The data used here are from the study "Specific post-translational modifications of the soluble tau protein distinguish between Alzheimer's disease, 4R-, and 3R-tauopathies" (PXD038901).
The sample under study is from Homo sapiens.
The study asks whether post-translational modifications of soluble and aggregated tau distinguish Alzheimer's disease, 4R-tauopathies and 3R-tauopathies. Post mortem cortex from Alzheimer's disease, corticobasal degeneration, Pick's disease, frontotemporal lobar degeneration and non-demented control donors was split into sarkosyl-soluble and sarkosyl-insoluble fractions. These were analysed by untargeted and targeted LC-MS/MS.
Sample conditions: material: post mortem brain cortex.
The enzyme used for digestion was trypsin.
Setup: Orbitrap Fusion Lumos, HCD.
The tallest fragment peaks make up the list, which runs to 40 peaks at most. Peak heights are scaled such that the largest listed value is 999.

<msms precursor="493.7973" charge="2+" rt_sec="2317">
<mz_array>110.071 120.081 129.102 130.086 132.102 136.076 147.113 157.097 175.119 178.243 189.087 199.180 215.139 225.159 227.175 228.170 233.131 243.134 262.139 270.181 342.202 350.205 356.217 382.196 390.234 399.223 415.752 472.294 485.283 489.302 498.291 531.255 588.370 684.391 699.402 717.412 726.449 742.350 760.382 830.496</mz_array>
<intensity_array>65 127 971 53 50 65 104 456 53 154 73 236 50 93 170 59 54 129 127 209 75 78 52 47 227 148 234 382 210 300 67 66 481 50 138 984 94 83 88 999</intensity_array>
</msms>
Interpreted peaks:
129.102  a2
130.086  y1-NH3
147.113  y1
157.097  b2
228.170  internal VK
262.139  y2
270.181  b3
342.202  internal LDL
350.205  y6-H2O++
390.234  y3
415.752  y7++
485.283  p-NH3++
489.302  y4
498.291  b5
699.402  y6-H2O
717.412  y6
830.496  y7
Sequence: GVLDLVKDK
Conf.: toss-up, 55%
Alternative assignments: GVDLLVKDK, long shot, 15%
Neutral mass: 985.580 Da